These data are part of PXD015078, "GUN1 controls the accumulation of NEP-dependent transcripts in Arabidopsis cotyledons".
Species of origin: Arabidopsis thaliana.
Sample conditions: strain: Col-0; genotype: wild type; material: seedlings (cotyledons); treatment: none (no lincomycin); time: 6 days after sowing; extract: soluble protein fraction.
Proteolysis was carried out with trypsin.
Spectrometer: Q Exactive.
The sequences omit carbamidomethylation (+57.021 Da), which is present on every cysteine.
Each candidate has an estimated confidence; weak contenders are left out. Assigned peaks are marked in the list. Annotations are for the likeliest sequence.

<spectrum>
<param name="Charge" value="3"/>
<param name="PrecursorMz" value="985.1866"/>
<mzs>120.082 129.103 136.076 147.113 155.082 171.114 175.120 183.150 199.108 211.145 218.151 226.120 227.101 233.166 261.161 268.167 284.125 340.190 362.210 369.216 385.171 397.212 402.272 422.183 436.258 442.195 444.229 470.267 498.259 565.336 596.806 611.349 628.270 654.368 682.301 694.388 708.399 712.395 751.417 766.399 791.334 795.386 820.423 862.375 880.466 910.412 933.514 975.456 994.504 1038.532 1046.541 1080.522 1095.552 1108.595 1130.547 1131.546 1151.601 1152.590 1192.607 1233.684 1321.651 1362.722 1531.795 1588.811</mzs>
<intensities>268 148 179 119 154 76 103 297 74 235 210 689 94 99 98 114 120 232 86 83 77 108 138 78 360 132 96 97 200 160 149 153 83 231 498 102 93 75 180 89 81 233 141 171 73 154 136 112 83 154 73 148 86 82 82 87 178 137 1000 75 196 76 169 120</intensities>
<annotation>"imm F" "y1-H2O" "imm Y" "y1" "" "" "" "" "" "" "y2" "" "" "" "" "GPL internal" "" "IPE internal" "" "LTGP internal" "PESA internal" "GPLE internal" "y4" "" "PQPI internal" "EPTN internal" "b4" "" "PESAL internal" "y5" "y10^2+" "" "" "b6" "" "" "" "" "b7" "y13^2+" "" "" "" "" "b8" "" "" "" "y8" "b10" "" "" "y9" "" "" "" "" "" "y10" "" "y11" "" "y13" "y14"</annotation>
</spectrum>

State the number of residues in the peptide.
Number of residues: 27.

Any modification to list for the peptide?
No reportable modification.

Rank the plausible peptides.
1. FAPQPIPESALLTGPLEPTNEWYAIAK (very strong, 99%)

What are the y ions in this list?
y1, y2, y4, y5, y8, y9, y10, y11, y13 and y14.

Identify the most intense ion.
Ion y10 is the peak at m/z 1192.607: the last 10 residues (PTNEWYAIAK), charge 1+.

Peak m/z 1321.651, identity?
The peak at m/z 1321.651 is y11: the last 11 residues (EPTNEWYAIAK), charge 1+.

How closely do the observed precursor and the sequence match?
The calculated m/z is 985.1830, so the error is +3.6 ppm.